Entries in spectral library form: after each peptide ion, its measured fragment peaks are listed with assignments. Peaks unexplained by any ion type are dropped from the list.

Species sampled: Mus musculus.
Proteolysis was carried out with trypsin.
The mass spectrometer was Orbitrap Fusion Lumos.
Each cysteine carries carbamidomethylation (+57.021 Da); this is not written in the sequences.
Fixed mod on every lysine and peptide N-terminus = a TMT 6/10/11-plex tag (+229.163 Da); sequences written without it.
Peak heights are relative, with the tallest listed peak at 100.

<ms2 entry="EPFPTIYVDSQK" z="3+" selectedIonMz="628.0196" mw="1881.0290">
<m_z>120.081 136.076 171.113 181.098 199.108 230.171 235.145 245.129 263.140 331.219 359.214 376.277 456.266 487.309 504.336 574.340 575.340 591.367 603.335 688.384 706.395 773.441 783.425 787.453 801.436 805.463 886.524 896.509 914.520 968.526 1077.582</m_z>
<y>11 90 7 19 5 53 19 6 4 9 44 55 19 13 23 4 21 55 100 9 72 15 76 4 70 22 20 6 37 13 8</y>
<ion>"immonium F" "immonium Y" "PT-CO internal" "PT-H2O internal" "PT internal" "whole tag" "YV-CO internal" "PF internal" "YV internal" "a1" "b1" "y1" "b2" "y2-NH3" "y2" "y3-NH3" "a3" "y3" "b3" "y4-H2O" "y4" "a5" "b5-H2O" "y5-H2O" "b5" "y5" "a6" "b6-H2O" "b6" "y6" "b7"</ion>
</ms2>
Confidence: secure, 99%

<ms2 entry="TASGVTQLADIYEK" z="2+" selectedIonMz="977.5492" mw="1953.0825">
<m_z>136.076 230.114 230.171 300.156 303.224 331.219 343.198 374.261 376.276 384.245 402.256 461.293 487.309 489.288 505.319 518.314 528.299 546.309 617.383 645.378 668.383 718.432 728.415 746.426 763.452 781.467 846.489 856.474 874.484 896.493 959.572 960.575 967.531 987.568 1058.607 1080.614 1156.615 1173.632 1309.721 1310.726</m_z>
<y>6 9 100 4 15 31 3 9 38 2 21 6 3 20 15 5 5 39 21 27 21 3 8 15 7 17 6 7 21 7 2 2 9 7 5 4 3 20 2 3</y>
<ion>"immonium Y" "TQ internal" "whole tag" "LAD internal" "a1" "b1" "TQL internal" "a2" "y1" "b2-H2O" "b2" "a3" "y2-H2O" "b3" "y2" "a4" "b4-H2O" "b4" "a5" "b5" "y3" "a6" "b6-H2O" "b6" "y4-H2O" "y4" "a7" "b7-H2O" "b7" "y5" "a8" "a8 M+1" "y6" "b8" "b9" "y7" "b10-NH3" "b10" "y9" "y9 M+1"</ion>
</ms2>
Confidence: secure, 99%

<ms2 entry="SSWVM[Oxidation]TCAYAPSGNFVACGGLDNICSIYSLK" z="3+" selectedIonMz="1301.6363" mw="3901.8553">
<m_z>120.081 133.043 136.076 172.072 185.092 230.078 230.171 232.075 242.114 275.081 317.203 319.140 343.161 356.157 376.276 404.235 489.361 503.226 562.320 576.393 590.314 661.389 689.383 739.457 772.420 836.419 852.540 873.471 937.468 939.572 1033.498 1097.494 1099.601 1104.535 1140.538 1168.532 1267.600 1331.600 1332.598 1338.639</m_z>
<y>13 21 29 14 10 11 77 12 12 9 12 13 14 32 97 26 40 38 29 67 68 33 100 60 27 12 11 13 14 18 28 14 37 29 12 28 28 11 16 22</y>
<ion>"immonium F" "immonium C(cam)" "immonium Y" "GN internal" "PS internal" "DN internal" "whole tag" "CA internal" "PSG internal" "CGG internal" "b1" "GNF internal" "LDN internal" "PSGN internal" "y1" "b2" "y2" "PSGNF internal" "a3" "y3" "b3" "a4" "b4" "y4" "b5-CH4SO" "b5" "y5" "b6-CH4SO" "b6" "y6" "b7-CH4SO" "b7" "y7" "b8-CH4SO" "a8" "b8" "b9-CH4SO" "b9" "b9 M+1" "b10-CH4SO"</ion>
</ms2>
Confidence: secure, 99%

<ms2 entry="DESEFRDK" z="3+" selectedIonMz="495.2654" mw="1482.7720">
<m_z>120.081 230.170 345.197 376.276 397.740 446.245 473.293 474.240 491.303 505.778 533.278 554.761 555.259 561.271 570.297 630.379 662.318 672.303 690.314</m_z>
<y>58 100 29 70 49 7 6 25 41 8 13 9 10 26 14 13 24 8 46</y>
<ion>"immonium F" "whole tag" "b1" "y1" "y4^2+" "a2" "y2-H2O" "b2" "y2" "y6^2+" "a3" "b7^2+" "b7^2+ M+1" "b3" "y7^2+" "y3-NH3" "a4" "b4-H2O" "b4"</ion>
</ms2>
Confidence: secure, 99%

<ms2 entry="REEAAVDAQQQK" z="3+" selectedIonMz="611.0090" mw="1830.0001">
<m_z>187.072 230.171 322.683 358.201 376.277 386.273 393.720 486.325 487.309 500.768 504.336 536.286 536.788 600.316 615.367 627.332 632.394 644.358 698.368 715.395 743.426 758.435 769.406 786.431 831.492 857.506 885.502 983.505 1000.528 1071.566</m_z>
<y>7 83 11 9 66 9 38 6 18 100 42 11 14 7 15 10 28 7 14 13 16 9 19 18 7 9 8 8 53 8</y>
<ion>"DA internal" "whole tag" "b3^2+" "b4^2+" "y1" "b1" "b5^2+" "y2-H2O" "y2-NH3" "b7^2+" "y2" "b8^2+" "b8^2+ M+1" "b9^2+" "y3-NH3" "b3-NH3" "y3" "b3" "b4-NH3" "b4" "y4-NH3" "a5" "b5-NH3" "b5" "y5" "a6" "b6" "b7-NH3" "b7" "b8"</ion>
</ms2>
Confidence: secure, 99%